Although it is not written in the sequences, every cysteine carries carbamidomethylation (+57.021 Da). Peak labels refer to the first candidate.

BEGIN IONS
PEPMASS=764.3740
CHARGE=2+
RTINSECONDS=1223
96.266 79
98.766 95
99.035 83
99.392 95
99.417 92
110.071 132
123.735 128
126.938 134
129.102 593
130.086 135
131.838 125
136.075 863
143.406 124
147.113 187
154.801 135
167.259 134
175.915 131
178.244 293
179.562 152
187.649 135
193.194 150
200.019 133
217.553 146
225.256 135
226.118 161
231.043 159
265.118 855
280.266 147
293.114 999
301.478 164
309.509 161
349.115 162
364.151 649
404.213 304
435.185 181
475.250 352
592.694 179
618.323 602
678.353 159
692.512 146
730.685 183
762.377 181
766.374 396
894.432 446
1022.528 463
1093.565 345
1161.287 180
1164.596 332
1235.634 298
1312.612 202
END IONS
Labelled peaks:
ion	m/z
y1 +K	147.113
y4 +GAE	404.213
y5 +A	475.250
y7 +YQ	766.374
y8 +Q	894.432
y9 +K	1022.528
y10 +A	1093.565
y11 +A	1164.596
y12 +A	1235.634
y12^2+	618.323
b2 +YE	293.114
b3 +A	364.151
b4 +A	435.185
b7 +AKQ	762.377
y1-H2O	129.102
y1-NH3	130.086
a2	265.118
imm(Y)	136.075
Proposed peptide: YEAAAKQYQAGAEK (0.99)
Chemical formula: C67H102N18O23 | Explained intensity: 64% | Bonds covered: 9 of 13 | Neutral mass: 1526.733 Da | Residues the ladder does not order: Y1-E2, Y8-Q9, G11-E13

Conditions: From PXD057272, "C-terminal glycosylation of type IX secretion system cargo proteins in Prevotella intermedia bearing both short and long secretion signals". Species sampled: Prevotella intermedia ATCC 25611 = DSM 20706. Conditions of this sample: strain: ATCC 25611; medium: brain-heart infusion and tryptic soy broth with hemin, vitamin K and cysteine; time: 24 h growth. Digestion of the proteins employed trypsin. MS instrument: Orbitrap Fusion Lumos.